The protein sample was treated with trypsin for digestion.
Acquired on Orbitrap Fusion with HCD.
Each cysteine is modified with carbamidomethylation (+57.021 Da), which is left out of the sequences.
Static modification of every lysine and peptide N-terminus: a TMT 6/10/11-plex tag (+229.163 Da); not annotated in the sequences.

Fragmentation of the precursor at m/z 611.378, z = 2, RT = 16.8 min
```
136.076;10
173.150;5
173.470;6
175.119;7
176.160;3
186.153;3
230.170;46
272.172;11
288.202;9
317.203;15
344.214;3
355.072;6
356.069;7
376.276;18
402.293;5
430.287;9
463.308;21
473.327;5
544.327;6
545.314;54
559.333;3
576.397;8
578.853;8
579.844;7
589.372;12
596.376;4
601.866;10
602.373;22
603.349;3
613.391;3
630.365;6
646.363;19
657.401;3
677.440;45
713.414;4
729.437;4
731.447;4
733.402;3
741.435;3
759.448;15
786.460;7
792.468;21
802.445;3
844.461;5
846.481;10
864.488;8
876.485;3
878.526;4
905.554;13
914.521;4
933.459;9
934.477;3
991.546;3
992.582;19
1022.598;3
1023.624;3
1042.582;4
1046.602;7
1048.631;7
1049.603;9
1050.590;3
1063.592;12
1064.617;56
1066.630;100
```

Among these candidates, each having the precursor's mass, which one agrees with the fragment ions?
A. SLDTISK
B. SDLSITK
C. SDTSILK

A (SLDTISK). The counts of b and y ions that match are 12 for A, 6 for B and 5 for C.

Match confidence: 0.99
Marked peaks: [(230.170, "cleaved tag"), (317.203, "b1"), (376.276, "y1"), (402.293, "a2"), (430.287, "b2"), (463.308, "y2"), (545.314, "b3"), (576.397, "y3"), (602.373, "precursor-H2O++"), (646.363, "b4"), (677.440, "y4"), (731.447, "a5"), (741.435, "b5-H2O"), (759.448, "b5"), (792.468, "y5"), (846.481, "b6"), (905.554, "y6")]